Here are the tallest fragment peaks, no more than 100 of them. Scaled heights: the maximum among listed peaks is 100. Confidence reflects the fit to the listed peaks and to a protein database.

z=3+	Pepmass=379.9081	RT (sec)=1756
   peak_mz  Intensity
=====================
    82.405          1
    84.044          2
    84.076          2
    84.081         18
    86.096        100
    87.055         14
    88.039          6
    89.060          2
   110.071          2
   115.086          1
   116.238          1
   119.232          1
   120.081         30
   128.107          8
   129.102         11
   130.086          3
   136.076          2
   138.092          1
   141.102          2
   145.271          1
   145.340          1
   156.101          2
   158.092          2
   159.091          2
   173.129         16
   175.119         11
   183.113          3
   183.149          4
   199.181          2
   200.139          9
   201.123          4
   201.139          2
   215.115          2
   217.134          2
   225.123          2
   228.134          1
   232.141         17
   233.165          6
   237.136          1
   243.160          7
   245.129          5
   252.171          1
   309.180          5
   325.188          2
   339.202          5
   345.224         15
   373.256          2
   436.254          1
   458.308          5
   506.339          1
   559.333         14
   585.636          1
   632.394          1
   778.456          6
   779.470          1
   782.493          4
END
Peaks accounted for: 175.12 y(1) +R | 232.14 y(2) +G | 345.22 y(3) +I | 458.31 y(4) +L | 782.49 y(7) +PLN | 228.13 b(2) +NL | 158.09 y(1)-NH3 | 215.12 y(2)-NH3 | 339.20 b(3)-NH3 | 436.25 b(4)-NH3 | 87.06 a(1) | 200.14 a(2) | 325.19 PLN internal | 84.08 imm(K-NH3) | 86.10 imm(L/I)
Top candidate: NLKPLNLIGR
Reliability: 99%
Modified residues: none; Theoretical neutral mass: 1136.7030 Da; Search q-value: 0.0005; Precursor neutral mass: 1136.702 Da; Residues the ladder does not order: N1-L2, P4-N6

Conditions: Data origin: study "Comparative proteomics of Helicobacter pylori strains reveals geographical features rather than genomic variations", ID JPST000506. Sample details: organism: Helicobacter pylori. Peptides were generated by digestion with trypsin.